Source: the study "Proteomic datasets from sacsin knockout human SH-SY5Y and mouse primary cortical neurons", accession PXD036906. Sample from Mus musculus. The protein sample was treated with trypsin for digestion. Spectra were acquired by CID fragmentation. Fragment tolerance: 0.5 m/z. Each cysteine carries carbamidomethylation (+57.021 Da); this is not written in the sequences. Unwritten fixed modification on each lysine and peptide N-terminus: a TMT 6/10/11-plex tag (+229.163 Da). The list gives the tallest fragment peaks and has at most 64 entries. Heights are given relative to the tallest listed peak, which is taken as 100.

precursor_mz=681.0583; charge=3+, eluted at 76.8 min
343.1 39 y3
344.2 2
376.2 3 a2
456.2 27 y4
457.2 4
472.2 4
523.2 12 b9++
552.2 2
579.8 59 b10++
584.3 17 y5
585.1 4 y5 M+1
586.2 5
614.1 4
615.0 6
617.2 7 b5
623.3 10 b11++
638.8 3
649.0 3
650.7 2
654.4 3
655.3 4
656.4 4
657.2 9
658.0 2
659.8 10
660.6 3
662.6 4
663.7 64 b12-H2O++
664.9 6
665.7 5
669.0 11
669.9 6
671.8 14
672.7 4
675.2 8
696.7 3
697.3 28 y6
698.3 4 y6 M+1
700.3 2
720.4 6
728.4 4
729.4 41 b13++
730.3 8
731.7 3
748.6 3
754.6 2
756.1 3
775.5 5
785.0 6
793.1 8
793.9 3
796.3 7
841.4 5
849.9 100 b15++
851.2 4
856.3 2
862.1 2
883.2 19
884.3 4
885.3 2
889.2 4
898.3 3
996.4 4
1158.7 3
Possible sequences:
1. SSAAALSNNLSVLQLPAR - confident
Chemical formula: C85[13C]4H154N25[15N]O28
Calculated monoisotopic mass: 2040.1530 Da
Precursor error: +0.0 ppm
Explained intensity: 63%
Cleavages seen: 8 of 17
Species: Mus musculus
Residues the ladder does not order: S1-A5, L6-N9, P16-R18